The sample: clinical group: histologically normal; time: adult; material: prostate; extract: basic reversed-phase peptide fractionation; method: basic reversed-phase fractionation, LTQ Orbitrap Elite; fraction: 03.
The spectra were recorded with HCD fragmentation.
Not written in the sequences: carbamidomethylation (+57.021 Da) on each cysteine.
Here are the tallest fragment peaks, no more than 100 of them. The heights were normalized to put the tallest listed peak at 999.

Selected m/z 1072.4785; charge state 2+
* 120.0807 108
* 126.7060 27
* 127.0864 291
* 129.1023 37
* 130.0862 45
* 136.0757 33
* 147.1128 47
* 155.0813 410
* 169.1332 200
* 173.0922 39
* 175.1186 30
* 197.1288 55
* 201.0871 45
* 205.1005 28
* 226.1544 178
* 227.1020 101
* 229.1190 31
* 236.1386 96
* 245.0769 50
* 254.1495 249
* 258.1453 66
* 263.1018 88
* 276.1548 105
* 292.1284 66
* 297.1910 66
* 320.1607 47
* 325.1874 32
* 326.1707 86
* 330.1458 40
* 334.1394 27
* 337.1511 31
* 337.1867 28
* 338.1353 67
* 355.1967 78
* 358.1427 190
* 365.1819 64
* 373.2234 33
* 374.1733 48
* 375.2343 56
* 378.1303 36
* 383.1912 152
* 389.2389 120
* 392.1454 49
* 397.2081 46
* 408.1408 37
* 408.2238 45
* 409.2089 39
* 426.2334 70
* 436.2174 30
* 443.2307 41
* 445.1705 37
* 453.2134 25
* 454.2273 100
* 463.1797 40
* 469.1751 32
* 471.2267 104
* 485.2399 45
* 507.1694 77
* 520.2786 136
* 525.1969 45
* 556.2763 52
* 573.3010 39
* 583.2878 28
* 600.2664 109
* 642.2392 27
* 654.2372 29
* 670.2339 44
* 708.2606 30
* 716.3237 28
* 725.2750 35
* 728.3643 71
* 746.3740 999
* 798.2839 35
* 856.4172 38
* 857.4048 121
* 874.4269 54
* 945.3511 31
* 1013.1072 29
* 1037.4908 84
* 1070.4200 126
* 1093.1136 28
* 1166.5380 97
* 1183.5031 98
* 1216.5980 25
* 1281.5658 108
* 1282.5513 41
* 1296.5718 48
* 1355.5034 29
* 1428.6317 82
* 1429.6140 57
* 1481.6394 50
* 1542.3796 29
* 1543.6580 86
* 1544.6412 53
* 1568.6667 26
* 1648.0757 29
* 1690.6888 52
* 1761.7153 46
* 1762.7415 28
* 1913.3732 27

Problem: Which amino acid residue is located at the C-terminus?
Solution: That is lysine (K).

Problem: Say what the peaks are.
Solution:
147.1128	y1
276.1548	y2
389.2389	y3
520.2786	y4
746.3740	y6
874.4269	y7
1037.4908	y8
1166.5380	y9
1281.5658	y10
1428.6317	y11
1543.6580	y12
155.0813	b2
254.1495	b3
383.1912	b4
454.2273	b5
716.3237	b7
129.1023	y1-H2O
130.0862	y1-NH3
258.1453	y2-H2O
728.3643	y6-H2O
856.4172	y7-H2O
857.4048	y7-NH3
236.1386	b3-H2O
365.1819	b4-H2O
436.2174	b5-H2O
583.2878	b6-H2O
127.0864	a2
226.1544	a3
355.1967	a4
426.2334	a5
169.1332	internal PV-CO
173.0922	internal EA-CO
197.1288	internal PV
201.0871	internal EA
227.1020	internal PE
229.1190	internal VE
245.0769	internal DE
263.1018	internal FD
292.1284	internal YQ
326.1707	internal PVE
334.1394	internal AFD
358.1427	internal PEM
374.1733	internal EML
378.1303	internal DFD
392.1454	internal FDE
397.2081	internal PVEA
408.1408	internal DEY
463.1797	internal EAFD
471.2267	internal PEML
507.1694	internal DFDE
525.1969	internal FDFD
600.2664	internal PEMLE
120.0807	F immonium
136.0757	Y immonium

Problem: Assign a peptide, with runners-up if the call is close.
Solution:
1. GPVEAFDFDEYQPEMLEK (99%)